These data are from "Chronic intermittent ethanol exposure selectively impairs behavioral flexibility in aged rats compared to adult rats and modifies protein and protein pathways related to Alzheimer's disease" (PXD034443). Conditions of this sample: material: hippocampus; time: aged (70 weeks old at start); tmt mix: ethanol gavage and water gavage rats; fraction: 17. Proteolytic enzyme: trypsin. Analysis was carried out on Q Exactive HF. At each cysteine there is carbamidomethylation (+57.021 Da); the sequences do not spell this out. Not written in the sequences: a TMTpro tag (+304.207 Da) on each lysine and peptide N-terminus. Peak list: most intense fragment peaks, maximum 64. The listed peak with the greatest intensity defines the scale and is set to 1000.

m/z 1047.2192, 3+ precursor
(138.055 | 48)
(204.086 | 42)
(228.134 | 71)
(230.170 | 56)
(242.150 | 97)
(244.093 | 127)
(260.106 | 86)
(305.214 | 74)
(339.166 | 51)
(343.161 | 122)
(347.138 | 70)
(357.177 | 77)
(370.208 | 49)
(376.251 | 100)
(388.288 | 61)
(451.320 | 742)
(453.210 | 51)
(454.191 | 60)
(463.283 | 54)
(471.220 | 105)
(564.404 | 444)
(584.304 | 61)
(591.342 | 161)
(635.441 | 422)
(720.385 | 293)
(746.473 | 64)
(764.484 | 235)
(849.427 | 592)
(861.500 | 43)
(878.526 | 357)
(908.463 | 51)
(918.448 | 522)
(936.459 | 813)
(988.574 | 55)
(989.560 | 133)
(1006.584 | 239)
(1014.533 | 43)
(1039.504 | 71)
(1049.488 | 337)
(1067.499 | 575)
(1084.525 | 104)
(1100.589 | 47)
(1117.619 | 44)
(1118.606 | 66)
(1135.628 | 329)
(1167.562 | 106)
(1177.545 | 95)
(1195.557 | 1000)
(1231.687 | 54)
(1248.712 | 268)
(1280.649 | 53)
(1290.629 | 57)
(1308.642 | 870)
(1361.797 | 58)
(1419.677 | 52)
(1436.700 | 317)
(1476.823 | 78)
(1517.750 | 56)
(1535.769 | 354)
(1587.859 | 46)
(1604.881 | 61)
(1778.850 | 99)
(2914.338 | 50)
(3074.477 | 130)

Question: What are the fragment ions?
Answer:
- int(QV), 228.134
- int(QI), 242.150
- int(QD), 244.093
- int(MQ), 260.106
- whole tag, 305.214
- int(VQD), 343.161
- int(SMQ), 347.138
- int(QDI), 357.177
- int(QIQ), 370.208
- b1, 376.251
- y1, 451.320
- b2, 463.283
- int(QVQD), 471.220
- y2, 564.404
- b3, 591.342
- y3, 635.441
- b4, 720.385
- y4-H2O, 746.473
- y4, 764.484
- b5, 849.427
- y5-NH3, 861.500
- y5, 878.526
- a6, 908.463
- b6-H2O, 918.448
- b6, 936.459
- y6-H2O, 988.574
- y6-NH3, 989.560
- y6, 1006.584
- a7, 1039.504
- b7-H2O, 1049.488
- b7, 1067.499
- y7-H2O, 1117.619
- y7-NH3, 1118.606
- y7, 1135.628
- a8, 1167.562
- b8-H2O, 1177.545
- b8, 1195.557
- y8-NH3, 1231.687
- y8, 1248.712
- a9, 1280.649
- b9-H2O, 1290.629
- b9, 1308.642
- y9, 1361.797
- b10-NH3, 1419.677
- b10, 1436.700
- y10, 1476.823
- b11-H2O, 1517.750
- b11, 1535.769
- y11-NH3, 1587.859
- y11, 1604.881
- b13, 1778.850

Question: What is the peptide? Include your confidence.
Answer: ASQEESMQIQVQDILEQNEALK
Confidence: 0.99
Other possibilities: none

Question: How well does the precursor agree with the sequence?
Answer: -0.2 ppm, based on a calculated m/z of 1047.2194.

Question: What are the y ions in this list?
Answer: y1, y2, y3, y4, y5, y6, y7, y8, y9, y10 and y11.

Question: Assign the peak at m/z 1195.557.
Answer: m/z 1195.557, ion b8, the first 8 residues (ASQEESMQ), charge 1+.

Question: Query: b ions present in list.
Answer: b1, b2, b3, b4, b5, b6, b7, b8, b9, b10, b11 and b13.